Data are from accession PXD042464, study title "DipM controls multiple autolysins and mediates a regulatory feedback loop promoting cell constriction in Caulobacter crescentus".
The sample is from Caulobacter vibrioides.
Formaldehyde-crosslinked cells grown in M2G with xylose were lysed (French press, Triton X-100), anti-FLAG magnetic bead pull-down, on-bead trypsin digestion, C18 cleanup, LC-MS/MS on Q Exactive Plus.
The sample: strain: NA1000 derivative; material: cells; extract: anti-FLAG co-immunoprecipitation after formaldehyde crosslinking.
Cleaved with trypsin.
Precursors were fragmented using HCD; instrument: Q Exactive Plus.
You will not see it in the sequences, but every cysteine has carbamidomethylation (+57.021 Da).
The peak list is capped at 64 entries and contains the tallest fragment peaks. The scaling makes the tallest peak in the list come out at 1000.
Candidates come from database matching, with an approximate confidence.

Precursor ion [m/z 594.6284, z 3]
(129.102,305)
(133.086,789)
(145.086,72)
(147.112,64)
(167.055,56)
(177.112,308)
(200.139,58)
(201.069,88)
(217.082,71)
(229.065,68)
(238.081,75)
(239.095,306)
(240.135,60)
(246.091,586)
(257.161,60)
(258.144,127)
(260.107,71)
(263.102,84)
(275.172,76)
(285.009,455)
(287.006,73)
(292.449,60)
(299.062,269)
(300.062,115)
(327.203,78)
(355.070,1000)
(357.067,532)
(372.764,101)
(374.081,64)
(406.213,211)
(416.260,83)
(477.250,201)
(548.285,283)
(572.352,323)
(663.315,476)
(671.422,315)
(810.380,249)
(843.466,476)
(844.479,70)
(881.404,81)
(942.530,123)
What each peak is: 147.112 [y1+], 275.172 [y2+], 406.213 [y3+], 477.250 [y4+], 548.285 [y5+], 663.315 [y6+], 810.380 [y7+], 200.139 [b2+], 257.161 [b3+], 129.102 [y1-H2O+], 258.144 [y2-NH3+], 240.135 [b3-NH3+], 177.112 [b4-NH3++]
Match: AKGLTVDTDAFDAAMQK - 99%
Modified residues: none; Chemical formula: C76H124N20O27S; Monoisotopic mass: 1780.8665 Da; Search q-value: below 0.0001; Measured neutral mass: 1780.863 Da; Residues the ladder does not order: A1-K2, L4-A10